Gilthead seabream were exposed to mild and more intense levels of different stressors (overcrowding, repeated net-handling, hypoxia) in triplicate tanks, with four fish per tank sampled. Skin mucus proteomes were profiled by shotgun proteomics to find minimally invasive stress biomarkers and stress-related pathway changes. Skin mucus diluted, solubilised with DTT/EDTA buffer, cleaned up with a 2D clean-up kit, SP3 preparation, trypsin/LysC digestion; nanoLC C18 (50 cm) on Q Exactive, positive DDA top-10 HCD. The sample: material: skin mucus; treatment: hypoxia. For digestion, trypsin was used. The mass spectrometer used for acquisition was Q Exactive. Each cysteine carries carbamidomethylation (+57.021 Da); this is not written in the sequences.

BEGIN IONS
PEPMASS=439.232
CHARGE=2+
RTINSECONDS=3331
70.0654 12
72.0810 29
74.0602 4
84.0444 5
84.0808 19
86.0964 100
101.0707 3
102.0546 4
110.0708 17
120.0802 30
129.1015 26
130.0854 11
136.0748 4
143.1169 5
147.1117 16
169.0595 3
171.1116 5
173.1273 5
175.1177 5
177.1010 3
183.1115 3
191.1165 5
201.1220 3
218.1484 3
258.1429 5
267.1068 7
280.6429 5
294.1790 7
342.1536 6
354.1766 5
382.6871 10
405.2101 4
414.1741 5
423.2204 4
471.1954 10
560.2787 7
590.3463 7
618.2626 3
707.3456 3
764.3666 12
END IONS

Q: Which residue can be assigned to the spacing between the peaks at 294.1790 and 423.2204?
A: Taking the difference yields 129.0414, in agreement with glutamate (E), residue mass 129.0426.

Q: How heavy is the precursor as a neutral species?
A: Multiplying (m/z − 1.00728) by 2 gives a neutral mass of 876.449 Da.

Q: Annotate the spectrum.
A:
147.1117: y1 +K
294.1790: y2 +F
423.2204: y3 +E
560.2787: y4 +H
280.6429: y4(2+)
707.3456: y5 +F
354.1766: y5(2+)
764.3666: y6 +G
382.6871: y6(2+)
171.1116: b2 +LG
129.1015: y1-H2O
130.0854: y1-NH3
405.2101: y3-H2O
143.1169: a2
267.1068: HE internal
342.1536: GFH internal
414.1741: FHE internal
471.1954: GFHE internal
84.0444: immonium E-H2O
84.0808: immonium K-NH3
86.0964: immonium L/I
102.0546: immonium E
110.0708: immonium H
120.0802: immonium F

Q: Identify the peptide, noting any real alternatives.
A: LGFHEFK, 99%